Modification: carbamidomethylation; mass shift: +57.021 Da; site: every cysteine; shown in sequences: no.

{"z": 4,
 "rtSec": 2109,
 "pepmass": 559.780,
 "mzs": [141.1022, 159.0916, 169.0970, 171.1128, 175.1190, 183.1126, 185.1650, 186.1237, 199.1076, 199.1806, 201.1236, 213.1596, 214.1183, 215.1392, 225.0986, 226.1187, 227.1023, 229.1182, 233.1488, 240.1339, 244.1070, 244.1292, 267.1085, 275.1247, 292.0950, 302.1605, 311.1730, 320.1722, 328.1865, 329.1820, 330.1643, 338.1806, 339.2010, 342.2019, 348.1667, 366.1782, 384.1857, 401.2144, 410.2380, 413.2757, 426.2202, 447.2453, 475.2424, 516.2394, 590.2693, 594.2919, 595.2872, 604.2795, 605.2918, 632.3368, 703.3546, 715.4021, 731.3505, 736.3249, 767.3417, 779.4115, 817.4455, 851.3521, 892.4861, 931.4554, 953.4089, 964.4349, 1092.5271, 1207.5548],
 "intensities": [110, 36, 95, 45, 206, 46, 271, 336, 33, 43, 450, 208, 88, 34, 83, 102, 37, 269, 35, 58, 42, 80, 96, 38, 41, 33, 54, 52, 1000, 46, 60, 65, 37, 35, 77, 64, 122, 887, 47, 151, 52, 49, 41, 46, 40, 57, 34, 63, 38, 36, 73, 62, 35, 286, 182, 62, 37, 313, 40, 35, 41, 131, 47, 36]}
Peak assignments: y1 (175.1190), y3 (401.2144), y4 (516.2394), y6 (736.3249), y7 (851.3521), y8 (964.4349), y9 (1092.5271), y10 (1207.5548), y10++ (604.2795), b2 (214.1183), b14++ (779.4115), y3-NH3 (384.1857), a2 (186.1237), internal-LSH-H2O (320.1722), internal-VLD (328.1865), internal-LSH (338.1806), internal-EVL (342.2019), internal-HEV-H2O (348.1667), internal-HEV (366.1782), internal-LSHH (475.2424)
Best candidate: NVLSHHEVLDKLDGYDPER - 99%
Molecular formula: C97H150N28O33 | Calculated mass: 2235.0920 Da | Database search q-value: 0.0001 | Taxon: Madurella mycetomatis

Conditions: The sample originates from Madurella mycetomatis. Enzyme: trypsin. The measurements used Q Exactive as the mass spectrometer and HCD for fragmentation.